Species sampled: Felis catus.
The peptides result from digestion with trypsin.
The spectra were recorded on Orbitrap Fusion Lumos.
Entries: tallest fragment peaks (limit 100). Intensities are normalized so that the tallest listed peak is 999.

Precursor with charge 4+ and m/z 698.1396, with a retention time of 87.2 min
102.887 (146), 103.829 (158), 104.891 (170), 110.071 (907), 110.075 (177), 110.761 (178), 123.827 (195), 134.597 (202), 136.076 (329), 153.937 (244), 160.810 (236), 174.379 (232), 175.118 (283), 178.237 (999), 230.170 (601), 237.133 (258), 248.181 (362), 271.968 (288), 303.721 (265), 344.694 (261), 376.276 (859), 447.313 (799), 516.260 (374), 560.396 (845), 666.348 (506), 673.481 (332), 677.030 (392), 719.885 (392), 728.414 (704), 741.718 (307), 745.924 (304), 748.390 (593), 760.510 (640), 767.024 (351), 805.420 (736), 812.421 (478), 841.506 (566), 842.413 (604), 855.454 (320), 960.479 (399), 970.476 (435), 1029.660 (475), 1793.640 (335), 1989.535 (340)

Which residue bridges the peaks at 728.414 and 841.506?
Between the peaks lies a gap of 113.092, matching leucine or isoleucine (L/I), for which the residue mass is 113.084.

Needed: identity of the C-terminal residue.
Lysine, K.

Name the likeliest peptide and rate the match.
  (tmt)-DGNVLLHEM(ox)QIQHPTASLIAK(tmt)	very strong

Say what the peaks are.
110.071 imm. H
376.276 y1
560.396 y3
447.313 y2
805.420 b20³⁺
728.414 b5
760.510 y5
230.170 cleaved tag
748.390 b11²⁺
841.506 b6
812.421 b12²⁺
1029.660 y8
516.260 b3
673.481 y4